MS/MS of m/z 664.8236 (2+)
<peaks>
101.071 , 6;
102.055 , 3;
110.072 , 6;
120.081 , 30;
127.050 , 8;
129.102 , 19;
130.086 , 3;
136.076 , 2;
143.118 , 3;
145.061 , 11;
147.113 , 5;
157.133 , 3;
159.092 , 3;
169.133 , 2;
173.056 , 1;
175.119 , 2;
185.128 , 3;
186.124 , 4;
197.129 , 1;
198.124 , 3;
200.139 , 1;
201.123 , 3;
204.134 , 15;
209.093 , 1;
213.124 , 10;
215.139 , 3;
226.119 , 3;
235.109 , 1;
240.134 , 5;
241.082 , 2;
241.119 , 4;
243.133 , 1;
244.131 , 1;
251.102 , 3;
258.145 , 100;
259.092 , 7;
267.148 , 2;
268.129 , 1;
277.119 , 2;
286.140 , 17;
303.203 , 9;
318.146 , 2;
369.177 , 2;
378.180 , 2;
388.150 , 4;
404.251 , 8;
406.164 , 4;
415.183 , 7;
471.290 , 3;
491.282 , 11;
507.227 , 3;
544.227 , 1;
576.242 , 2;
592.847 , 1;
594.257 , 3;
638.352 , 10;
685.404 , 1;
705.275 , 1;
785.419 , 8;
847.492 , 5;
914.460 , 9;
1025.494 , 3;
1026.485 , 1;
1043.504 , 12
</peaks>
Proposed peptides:
1. [Carbamidomethyl]-DLEEFFSTVGK, probability 60%
2. D[Carbamidomethyl]LEEFFSTVGK, probability 25%
Positional isomers that this scan does not fully resolve.
Taxon: Homo sapiens
Assigned peaks (top candidate): [(102.055, "imm(E)"), (120.081, "imm(F)"), (129.102, "y(1)-H2O"), (130.086, "y(1)-NH3"), (145.061, "a(1)"), (147.113, "y(1)"), (173.056, "b(1)"), (186.124, "y(2)-H2O"), (201.123, "TV internal"), (204.134, "y(2)"), (215.139, "LE-CO internal"), (235.109, "FS internal"), (241.082, "EE-H2O internal"), (243.133, "LE internal"), (258.145, "a(2)"), (259.092, "EE internal"), (268.129, "b(2)-H2O"), (277.119, "EF internal"), (286.140, "b(2)"), (303.203, "y(3)"), (388.150, "EEF-H2O internal"), (404.251, "y(4)"), (406.164, "EEF internal"), (415.183, "b(3)"), (491.282, "y(5)"), (544.227, "b(4)"), (638.352, "y(6)"), (785.419, "y(7)"), (914.460, "y(8)"), (1025.494, "y(9)-H2O"), (1026.485, "y(9)-NH3"), (1043.504, "y(9)")]

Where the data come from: The sample was obtained from Homo sapiens. Recorded for this sample: strain: HEK293T; material: cells; treatment: paclitaxel (mitotic arrest); time: mitosis; medium: DMEM with 10% fetal bovine serum; extract: anti-FLAG immunoprecipitation, in-gel digest. Proteolysis was carried out with trypsin. Peptides were fragmented with HCD and the spectra were recorded on Q Exactive HF.